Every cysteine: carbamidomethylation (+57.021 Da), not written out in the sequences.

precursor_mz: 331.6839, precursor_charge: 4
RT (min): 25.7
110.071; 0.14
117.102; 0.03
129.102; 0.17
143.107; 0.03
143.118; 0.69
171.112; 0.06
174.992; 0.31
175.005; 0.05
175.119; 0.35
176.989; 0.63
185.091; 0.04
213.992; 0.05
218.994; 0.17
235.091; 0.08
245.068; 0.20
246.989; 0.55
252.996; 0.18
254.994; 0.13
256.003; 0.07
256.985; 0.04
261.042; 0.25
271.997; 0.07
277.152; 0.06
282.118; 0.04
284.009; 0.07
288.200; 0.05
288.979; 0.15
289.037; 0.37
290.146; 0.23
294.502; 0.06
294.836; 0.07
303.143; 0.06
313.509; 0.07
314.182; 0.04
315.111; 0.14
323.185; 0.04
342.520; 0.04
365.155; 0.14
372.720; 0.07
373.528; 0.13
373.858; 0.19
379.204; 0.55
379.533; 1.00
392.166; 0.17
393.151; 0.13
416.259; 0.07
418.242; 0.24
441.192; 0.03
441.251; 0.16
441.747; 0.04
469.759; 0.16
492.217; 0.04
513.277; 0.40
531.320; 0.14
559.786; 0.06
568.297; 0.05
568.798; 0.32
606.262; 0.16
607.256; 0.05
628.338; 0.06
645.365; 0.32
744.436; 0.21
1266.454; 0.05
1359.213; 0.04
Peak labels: 175.119 [y1], 290.146 [y2], 418.242 [y3], 531.320 [y4], 645.365 [y5], 323.185 [y5(2+)], 744.436 [y6], 372.720 [y6(2+)], 441.251 [y7(2+)], 294.502 [y7(3+)], 469.759 [y8(2+)], 313.509 [y8(3+)], 513.277 [y9(2+)], 342.520 [y9(3+)], 171.112 [b2], 628.338 [y5-NH3], 314.182 [y5-H2O(2+)], 568.297 [y10-H2O(2+)], 568.798 [y10-NH3(2+)], 143.118 [a2], 282.118 [internal SGH], 110.071 [imm. H]
ID: AVQSGHVNLKDR [very high]
Modified residues: none; Elemental formula: C55H94N20O18; Monoisotopic mass: 1322.7055 Da; Matched intensity: 36%; Taxon: Homo sapiens

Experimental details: The sample under study is from Homo sapiens. The digesting enzyme was trypsin. MS/MS fragmentation: HCD.